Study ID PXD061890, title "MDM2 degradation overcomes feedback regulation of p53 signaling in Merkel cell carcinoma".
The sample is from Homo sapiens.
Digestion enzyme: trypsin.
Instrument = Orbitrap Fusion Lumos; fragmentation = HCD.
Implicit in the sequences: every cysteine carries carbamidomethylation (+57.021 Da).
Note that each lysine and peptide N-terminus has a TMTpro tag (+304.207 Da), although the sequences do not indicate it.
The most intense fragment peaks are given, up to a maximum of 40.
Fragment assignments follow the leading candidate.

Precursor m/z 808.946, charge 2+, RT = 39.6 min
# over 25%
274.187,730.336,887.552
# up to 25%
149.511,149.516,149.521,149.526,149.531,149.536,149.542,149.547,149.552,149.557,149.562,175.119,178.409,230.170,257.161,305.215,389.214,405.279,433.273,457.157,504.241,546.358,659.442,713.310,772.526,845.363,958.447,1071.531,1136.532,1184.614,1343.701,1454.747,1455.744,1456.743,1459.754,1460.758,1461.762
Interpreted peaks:
| m/z | ion |
|---|---|
| 175.119 | y1 |
| 257.161 | y2-NH3 |
| 274.187 | y2 |
| 305.215 | tag ion |
| 389.214 | y3 |
| 405.279 | a1 |
| 433.273 | b1 |
| 457.157 | DPED internal |
| 504.241 | y4 |
| 546.358 | b2 |
| 659.442 | b3 |
| 713.310 | y6-NH3 |
| 730.336 | y6 |
| 772.526 | b4 |
| 845.363 | y7 |
| 887.552 | b5 |
| 958.447 | y8 |
| 1071.531 | y9 |
| 1184.614 | y10 |
| 1343.701 | b9 |
Interpretation: QLLIDPEDDVR
Reliability: 0.99
Modifications: only the fixed ones | Chemical formula: C64[13C]7H118N16[15N]2O24 | Explained intensity: 75% | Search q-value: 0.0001